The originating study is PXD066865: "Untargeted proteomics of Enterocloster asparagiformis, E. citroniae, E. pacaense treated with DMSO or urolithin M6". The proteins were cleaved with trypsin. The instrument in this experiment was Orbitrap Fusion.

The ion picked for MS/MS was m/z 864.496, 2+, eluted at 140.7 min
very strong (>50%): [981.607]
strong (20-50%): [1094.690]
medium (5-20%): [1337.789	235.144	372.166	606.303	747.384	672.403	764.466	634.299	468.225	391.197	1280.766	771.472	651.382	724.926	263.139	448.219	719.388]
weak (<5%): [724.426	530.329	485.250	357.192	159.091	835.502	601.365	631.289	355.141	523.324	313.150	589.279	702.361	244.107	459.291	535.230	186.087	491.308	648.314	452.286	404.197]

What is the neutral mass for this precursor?
It is 1726.977 Da, since (m/z − 1.00728) × 2 gives that value.

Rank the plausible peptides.
YVQGWLPIVAAAQLAK
Assignment confidence: 99%
Next best: none

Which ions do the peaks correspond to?
981.607 y10
1094.690 y11
1337.789 y13
235.144 a2
372.166 internal QGW
606.303 a5
747.384 b6
672.403 y7
634.299 b5
391.197 b3
1280.766 y12
771.472 y8
263.139 b2
448.219 b4
719.388 a6
530.329 y5
485.250 internal QGWL
357.192 internal GWL
159.091 Imm-W
601.365 y6
523.324 internal PIVAAA
244.107 internal GW
459.291 y4
186.087 internal QG
491.308 y10^2
452.286 internal PIVAA

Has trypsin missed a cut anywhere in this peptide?
Zero missed sites.